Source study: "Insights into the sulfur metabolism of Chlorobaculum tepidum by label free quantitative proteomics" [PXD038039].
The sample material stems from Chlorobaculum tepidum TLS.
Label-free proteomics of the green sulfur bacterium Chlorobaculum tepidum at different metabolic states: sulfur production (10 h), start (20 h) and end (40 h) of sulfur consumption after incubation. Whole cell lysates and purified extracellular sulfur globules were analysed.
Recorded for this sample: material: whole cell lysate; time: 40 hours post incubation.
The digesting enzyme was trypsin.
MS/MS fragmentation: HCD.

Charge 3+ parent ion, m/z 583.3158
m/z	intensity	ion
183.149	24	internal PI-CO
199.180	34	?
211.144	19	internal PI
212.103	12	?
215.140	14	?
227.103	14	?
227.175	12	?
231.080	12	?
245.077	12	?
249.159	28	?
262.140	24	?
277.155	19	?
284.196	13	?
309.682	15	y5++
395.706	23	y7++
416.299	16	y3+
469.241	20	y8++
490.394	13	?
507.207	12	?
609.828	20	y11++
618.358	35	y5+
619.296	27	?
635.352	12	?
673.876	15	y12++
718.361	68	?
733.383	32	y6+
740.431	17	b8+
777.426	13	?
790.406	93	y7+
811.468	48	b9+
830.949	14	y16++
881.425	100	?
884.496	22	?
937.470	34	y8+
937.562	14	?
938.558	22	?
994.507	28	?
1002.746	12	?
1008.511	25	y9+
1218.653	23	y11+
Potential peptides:
1) SGSGLKPIAFGDSDKLR, probability 99%
Molecular formula: C76H126N22O25
Calculated mass: 1746.9264 Da
Share of listed intensity explained: 47%
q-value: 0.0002
Protein match: Serine protease (CT1447, Q8KCH4)
Residues: 181-197
Taxon: Chlorobaculum tepidum
Precursor neutral mass: 1746.926 Da
Cleavage: one end was not made by the enzyme
Residues whose order the peaks leave open: G2-L5, P7-I8, S13-D14, K15-R17